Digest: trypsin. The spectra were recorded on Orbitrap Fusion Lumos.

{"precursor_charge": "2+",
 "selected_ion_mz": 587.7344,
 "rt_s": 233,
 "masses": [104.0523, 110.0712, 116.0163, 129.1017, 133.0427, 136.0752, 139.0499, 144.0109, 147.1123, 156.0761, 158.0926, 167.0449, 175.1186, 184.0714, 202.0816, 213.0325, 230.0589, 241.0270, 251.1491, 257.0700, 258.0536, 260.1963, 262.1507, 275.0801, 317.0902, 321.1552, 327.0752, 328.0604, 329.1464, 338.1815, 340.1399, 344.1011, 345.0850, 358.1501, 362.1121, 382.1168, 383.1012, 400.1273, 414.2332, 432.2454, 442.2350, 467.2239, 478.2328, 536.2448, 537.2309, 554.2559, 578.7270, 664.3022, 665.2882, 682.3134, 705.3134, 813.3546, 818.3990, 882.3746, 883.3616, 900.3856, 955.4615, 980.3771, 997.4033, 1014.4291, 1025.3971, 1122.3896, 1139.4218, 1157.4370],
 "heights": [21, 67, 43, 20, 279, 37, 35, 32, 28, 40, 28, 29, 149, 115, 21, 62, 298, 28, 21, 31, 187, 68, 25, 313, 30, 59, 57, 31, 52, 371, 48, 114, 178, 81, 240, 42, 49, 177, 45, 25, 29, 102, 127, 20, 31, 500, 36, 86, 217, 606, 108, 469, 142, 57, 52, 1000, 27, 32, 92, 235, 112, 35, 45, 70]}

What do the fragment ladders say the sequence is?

A precursor at m/z 587.7344 with charge 2+ means a neutral mass of 1173.454 Da.

The y series goes from the C-terminus, and its starting value is water plus a proton (19.018):
y1 175.1186: +156.1008 = R
y2 338.1815: +163.0629 = Y
y3 467.2239: +129.0424 = E
y4 554.2559: +87.0320 = S
y5 682.3134: +128.0575 = Q
y6 813.3546: +131.0412 = M
y7 900.3856: +87.0310 = S
y8 1014.4291: +114.0435 = N
Remaining mass between the last y ion and MH+: 160.03 = C(+57.02)

b series, read from the N-terminus, starting from a proton (1.007):
b2 275.0801: +274.0728 = a gap that fits C(+57.02) + N (order open)
b3 362.1121: +87.0320 = S

The peptide C[Carbamidomethyl]NSMQSEYR is the match, with a theoretical mass of 1173.454 Da.

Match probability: 99%
Peak annotations: 104.0523 [Imm-M], 133.0427 [a1], 136.0752 [Imm-Y], 158.0926 [y1-NH3], 175.1186 [y1], 184.0714 [int NS-H2O], 202.0816 [int NS], 257.0700 [b2-H2O], 258.0536 [b2-NH3], 275.0801 [b2], 321.1552 [y2-NH3], 338.1815 [y2], 344.1011 [b3-H2O], 345.0850 [b3-NH3], 362.1121 [b3], 467.2239 [y3], 536.2448 [y4-H2O], 537.2309 [y4-NH3], 554.2559 [y4], 578.7270 [p-H2O++], 664.3022 [y5-H2O], 665.2882 [y5-NH3], 682.3134 [y5], 813.3546 [y6], 882.3746 [y7-H2O], 883.3616 [y7-NH3], 900.3856 [y7], 997.4033 [y8-NH3], 1014.4291 [y8]